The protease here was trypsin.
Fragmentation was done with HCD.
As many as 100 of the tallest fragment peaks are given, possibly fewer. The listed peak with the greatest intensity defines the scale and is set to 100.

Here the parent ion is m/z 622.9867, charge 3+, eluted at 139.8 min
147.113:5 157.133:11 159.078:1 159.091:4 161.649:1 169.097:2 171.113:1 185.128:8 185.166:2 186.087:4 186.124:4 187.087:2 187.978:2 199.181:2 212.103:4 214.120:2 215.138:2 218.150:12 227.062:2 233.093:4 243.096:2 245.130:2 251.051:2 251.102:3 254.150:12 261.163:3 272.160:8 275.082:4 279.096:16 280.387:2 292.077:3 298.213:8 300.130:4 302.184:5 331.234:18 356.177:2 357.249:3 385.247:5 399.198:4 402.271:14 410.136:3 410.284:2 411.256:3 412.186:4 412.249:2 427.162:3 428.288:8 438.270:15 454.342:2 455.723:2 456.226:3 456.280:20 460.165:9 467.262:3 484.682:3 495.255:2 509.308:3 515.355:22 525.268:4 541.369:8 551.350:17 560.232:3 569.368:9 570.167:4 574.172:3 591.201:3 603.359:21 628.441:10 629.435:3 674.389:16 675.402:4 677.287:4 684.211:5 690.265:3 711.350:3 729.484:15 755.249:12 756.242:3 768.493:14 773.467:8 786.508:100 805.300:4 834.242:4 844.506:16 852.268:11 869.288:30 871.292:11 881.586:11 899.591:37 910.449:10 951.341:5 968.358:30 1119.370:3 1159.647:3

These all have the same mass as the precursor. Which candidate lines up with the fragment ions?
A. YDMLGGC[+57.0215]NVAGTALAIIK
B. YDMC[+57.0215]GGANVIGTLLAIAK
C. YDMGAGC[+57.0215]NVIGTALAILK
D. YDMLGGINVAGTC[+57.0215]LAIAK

The answer is B. Number of matched b and y ions: 6 for A, 16 for B, 10 for C and 7 for D.

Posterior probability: 99%
Fragment matches:
786.508,y8
899.591,y9
869.288,b8
968.358,b9
515.355,y5
331.234,y3
279.096,b2
729.484,y7
768.493,y8-H2O
402.271,y4
218.150,y2
755.249,b7
254.150,int. IGT-H2O
852.268,b8-NH3
881.586,y9-H2O
628.441,y6
298.213,int. LLA
272.160,int. IGT
147.113,y1
684.211,b6
951.341,b9-NH3
385.247,y4-NH3
275.082,int. C[+57.0215]GG
300.130,int. GGAN
186.087,int. AN
186.124,int. NV-CO
570.167,b4
251.102,a2
410.136,b3
292.077,int. MC[+57.0215]
215.138,int. TL
214.120,int. NV
171.113,int. IG
159.078,int. GT
Likely co-fragmented peptide: ALPNAELWQAVAPFLAR, 3+, precursor 623.01. Ions: b2 185.128, b5 467.262, y5 603.359, y7 773.467, y8 844.506